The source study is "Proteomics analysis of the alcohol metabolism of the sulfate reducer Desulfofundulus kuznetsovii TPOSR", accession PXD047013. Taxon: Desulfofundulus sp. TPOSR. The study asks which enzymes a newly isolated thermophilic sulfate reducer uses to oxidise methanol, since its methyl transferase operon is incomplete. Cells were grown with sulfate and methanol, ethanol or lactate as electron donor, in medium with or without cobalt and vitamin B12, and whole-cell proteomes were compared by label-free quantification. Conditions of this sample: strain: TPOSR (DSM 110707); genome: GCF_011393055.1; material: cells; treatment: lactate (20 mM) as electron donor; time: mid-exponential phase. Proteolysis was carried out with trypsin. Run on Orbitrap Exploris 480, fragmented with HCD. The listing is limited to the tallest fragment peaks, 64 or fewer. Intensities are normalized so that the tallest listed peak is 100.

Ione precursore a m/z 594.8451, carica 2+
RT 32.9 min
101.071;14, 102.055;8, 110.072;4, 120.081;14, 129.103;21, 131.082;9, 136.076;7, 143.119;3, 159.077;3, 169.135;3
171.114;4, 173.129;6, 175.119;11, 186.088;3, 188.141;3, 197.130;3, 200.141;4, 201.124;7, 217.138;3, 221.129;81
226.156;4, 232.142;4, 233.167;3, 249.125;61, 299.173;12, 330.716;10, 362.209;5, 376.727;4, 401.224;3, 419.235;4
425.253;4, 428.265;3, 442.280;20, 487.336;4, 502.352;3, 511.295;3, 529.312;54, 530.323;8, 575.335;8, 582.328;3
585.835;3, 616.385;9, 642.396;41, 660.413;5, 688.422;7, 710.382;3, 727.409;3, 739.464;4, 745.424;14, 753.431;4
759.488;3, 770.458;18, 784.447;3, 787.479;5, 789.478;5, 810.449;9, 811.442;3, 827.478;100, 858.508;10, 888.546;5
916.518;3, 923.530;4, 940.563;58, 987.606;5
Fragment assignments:
y1 +R 175.119
y2 +G 232.142
y4 +PL 442.280
y5 +S 529.312
y6 +I 642.396
y7 +Q 770.458
y8 +G 827.478
y9 +L 940.563
b2 +TF 249.125
b3 +L 362.209
b4 +G 419.235
y4-NH3 425.253
y7-NH3 753.431
y7-H2O^2+ 376.727
y8-NH3 810.449
y9-NH3 923.530
b4-H2O 401.224
a2 221.129
precursor-H2O^2+ 585.835
internal LG-CO 143.119
internal LG 171.114
internal IS-CO 173.129
internal GQ 186.088
internal IS 201.124
internal LGQ 299.173
Q immonium 101.071
F immonium 120.081
Match: TFLGQISPLGR (confidence 0.99)
Modified residues: none | Precursor error: +7.9 ppm | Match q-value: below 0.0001 | Protein: Lipid II isoglutaminyl synthase (glutamine-hydrolyzing) subunit GatD (gatD, A0A1M6MGD1) | Precursor neutral mass: 1187.676 Da | Order not shown by the fragments: T1-F2, P8-L9